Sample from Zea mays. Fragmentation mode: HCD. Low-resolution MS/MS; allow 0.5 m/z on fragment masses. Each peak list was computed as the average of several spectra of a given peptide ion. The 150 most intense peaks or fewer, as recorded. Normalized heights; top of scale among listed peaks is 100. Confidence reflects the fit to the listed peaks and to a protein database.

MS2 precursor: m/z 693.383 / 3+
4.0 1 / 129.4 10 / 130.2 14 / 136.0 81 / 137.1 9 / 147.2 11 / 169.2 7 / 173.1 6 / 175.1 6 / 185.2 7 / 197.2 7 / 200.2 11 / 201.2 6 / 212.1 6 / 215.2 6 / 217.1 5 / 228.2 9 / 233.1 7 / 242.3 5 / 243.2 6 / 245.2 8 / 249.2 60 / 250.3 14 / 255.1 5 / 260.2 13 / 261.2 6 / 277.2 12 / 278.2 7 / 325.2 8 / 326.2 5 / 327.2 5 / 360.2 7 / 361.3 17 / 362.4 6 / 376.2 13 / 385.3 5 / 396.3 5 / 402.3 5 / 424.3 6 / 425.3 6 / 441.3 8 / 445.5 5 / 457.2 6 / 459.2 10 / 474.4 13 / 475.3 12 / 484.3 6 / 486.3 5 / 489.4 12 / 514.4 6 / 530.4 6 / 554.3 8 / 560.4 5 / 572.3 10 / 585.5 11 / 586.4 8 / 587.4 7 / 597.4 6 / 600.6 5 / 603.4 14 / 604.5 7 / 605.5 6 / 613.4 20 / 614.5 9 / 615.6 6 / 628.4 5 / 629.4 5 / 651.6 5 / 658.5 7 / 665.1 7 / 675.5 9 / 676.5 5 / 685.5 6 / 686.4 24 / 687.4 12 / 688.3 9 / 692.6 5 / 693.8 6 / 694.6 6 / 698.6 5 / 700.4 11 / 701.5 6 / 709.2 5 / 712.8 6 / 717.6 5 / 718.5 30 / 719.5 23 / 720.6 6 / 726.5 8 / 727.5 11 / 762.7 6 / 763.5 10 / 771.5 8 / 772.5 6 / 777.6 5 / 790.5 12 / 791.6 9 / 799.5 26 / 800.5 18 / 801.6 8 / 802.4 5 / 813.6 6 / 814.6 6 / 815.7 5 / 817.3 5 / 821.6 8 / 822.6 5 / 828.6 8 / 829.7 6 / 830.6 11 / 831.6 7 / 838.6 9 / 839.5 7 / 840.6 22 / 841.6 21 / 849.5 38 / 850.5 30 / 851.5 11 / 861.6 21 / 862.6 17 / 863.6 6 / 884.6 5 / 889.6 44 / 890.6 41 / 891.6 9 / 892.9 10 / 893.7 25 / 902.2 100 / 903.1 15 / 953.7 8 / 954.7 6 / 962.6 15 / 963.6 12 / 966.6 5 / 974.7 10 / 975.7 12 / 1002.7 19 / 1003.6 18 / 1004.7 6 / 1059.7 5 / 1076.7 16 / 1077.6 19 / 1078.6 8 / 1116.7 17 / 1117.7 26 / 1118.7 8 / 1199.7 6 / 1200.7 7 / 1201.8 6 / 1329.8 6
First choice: YLPRPYVINLMDELTLK, probability 99%
Elemental formula: C97H156N22O26S | Theoretical neutral mass: 2077.1282 Da | Stretches of unproven order: Y1-L2, P3-R4
Assigned peaks: 147.2 [y1]; 260.2 [y2]; 361.3 [y3]; 474.4 [y4]; 603.4 [y5]; 718.5 [y6]; 849.5 [y7]; 962.6 [y8]; 1076.7 [y9]; 726.5 [y12²⁺]; 277.2 [b2]; 530.4 [b4]; 790.5 [b6]; 889.6 [b7]; 1002.7 [b8]; 1116.7 [b9]; 966.6 [b16²⁺]; 130.2 [y1-NH3]; 242.3 [y2-H2O]; 585.5 [y5-H2O]; 700.4 [y6-H2O]; 249.2 [a2]; 861.6 [a7]; 136.0 [immonium Y]; 604.5 [y5 isotope]